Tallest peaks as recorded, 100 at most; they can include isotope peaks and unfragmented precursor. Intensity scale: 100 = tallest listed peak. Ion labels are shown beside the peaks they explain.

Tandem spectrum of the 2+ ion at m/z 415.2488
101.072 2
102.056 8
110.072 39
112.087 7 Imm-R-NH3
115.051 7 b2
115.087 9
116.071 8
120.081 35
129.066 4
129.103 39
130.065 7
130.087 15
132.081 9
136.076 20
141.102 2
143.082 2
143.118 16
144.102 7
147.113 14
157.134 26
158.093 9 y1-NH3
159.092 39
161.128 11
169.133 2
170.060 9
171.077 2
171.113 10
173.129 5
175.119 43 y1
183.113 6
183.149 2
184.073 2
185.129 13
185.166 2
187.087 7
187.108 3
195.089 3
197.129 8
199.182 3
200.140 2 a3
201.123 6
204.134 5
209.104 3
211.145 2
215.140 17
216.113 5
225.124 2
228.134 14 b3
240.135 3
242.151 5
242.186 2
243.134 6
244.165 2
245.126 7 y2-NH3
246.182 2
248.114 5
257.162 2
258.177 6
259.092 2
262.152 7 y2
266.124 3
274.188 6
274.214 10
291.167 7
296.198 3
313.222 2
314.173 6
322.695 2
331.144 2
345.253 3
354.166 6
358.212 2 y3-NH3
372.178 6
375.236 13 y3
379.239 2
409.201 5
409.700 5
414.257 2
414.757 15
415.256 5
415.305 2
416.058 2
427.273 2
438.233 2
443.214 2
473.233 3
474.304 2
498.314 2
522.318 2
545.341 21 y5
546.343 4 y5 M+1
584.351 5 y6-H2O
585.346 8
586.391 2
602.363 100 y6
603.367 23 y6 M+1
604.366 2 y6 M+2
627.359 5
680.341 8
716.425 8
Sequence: GGIGGLLSR
Confidence in the match: 99%
Molecular formula: C35H64N12O11
Monoisotopic mass: 828.4818 Da
Precursor error: +1.6 ppm
Share of listed intensity explained: 31%
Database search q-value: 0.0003
Species: Neurospora crassa

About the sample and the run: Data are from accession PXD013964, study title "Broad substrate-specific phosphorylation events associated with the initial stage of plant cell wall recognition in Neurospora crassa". Sample from Neurospora crassa. The proteins were cleaved with trypsin. The instrument used was Q Exactive.